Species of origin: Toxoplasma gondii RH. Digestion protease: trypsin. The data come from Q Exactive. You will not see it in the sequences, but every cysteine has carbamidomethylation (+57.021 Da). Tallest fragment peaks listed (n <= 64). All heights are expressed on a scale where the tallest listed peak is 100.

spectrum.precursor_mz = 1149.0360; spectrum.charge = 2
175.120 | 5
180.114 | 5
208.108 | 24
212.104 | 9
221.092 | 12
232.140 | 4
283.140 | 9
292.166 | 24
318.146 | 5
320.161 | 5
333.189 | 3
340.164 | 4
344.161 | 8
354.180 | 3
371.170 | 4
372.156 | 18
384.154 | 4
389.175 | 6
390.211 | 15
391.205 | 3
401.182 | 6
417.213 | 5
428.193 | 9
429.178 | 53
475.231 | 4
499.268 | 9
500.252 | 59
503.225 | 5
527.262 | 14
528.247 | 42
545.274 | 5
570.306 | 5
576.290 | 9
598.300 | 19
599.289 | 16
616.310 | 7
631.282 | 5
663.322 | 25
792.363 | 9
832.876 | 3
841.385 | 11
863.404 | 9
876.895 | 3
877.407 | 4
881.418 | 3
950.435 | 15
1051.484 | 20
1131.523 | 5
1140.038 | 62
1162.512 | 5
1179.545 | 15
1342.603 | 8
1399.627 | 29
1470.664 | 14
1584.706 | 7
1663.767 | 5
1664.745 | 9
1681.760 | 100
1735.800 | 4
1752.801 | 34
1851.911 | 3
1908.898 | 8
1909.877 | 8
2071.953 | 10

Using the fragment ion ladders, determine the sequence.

Precursor neutral mass is 2296.057 Da (m/z 1149.0360, charge state 2+).

Starting from water plus a proton (19.018), the y series reads from the C-terminus:
y1 175.120: +156.102 = R
y2 232.140: +57.020 = G
y3 333.189: +101.049 = T
y4 390.211: +57.022 = G
y5 576.290: +186.079 = W
y6 663.322: +87.032 = S
y7 792.363: +129.041 = E
y8 863.404: +71.041 = A
y9 950.435: +87.031 = S
y10 1051.484: +101.049 = T
y11 1179.545: +128.061 = Q
y12 1342.603: +163.058 = Y
y13 1399.627: +57.024 = G
y14 1470.664: +71.037 = A
y15 1584.706: +114.042 = N
y16 1681.760: +97.054 = P
y17 1752.801: +71.041 = A
y ion 1908.898: +156.097 = a gap that may be R, or G + V (this step gives no order)
y ion 2071.953: +163.055 = Y
Remaining mass between the last y ion and MH+: 225.11 = a gap that may be P + Q (this step gives no order)

b-ion ladder, read starting at the N-terminus, from a single proton (1.007):
b ion 545.274: +544.267 = residues not identified by this step
b ion 616.310: +71.036 = A

Sequence with mass gaps: (225.11 Da)Y(156.097 Da)APNAGYQTSAESWGTGR.

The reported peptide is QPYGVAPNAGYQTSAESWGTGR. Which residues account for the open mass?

225.11: QP, 225.111 by calculation
156.097: GV, 156.090 by calculation
Whole peptide: calculated 2296.051 Da, measured 2296.057.

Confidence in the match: very high, 99%
Labelled peaks:
y1+: 175.120
y2+: 232.140
y3+: 333.189
y4+: 390.211
y5+: 576.290
y6+: 663.322
y7+: 792.363
y8+: 863.404
y9+: 950.435
y10+: 1051.484
y11+: 1179.545
y12+: 1342.603
y13+: 1399.627
y14+: 1470.664
y15+: 1584.706
y16+: 1681.760
y16++: 841.385
y17+: 1752.801
y17++: 876.895
y19+: 1908.898
y20+: 2071.953
b5+: 545.274
b6+: 616.310
y11-NH3+: 1162.512
y16-NH3+: 1664.745
y16-NH3++: 832.876
b2-H2O+: 208.108
b3-H2O+: 371.170
b3-NH3+: 372.156
b4-H2O+: 428.193
b4-NH3+: 429.178
b5-H2O+: 527.262
b5-NH3+: 528.247
b6-H2O+: 598.300
b6-NH3+: 599.289
b9-NH3+: 881.418
precursor-H2O++: 1140.038
int(PN): 212.104
int(YG): 221.092
int(APN): 283.140
int(PYG): 318.146
int(YGV): 320.161
int(PNAG): 340.164
int(APNA): 354.180
int(PYGV): 417.213
int(PNAGY): 503.225
int(PNAGYQ): 631.282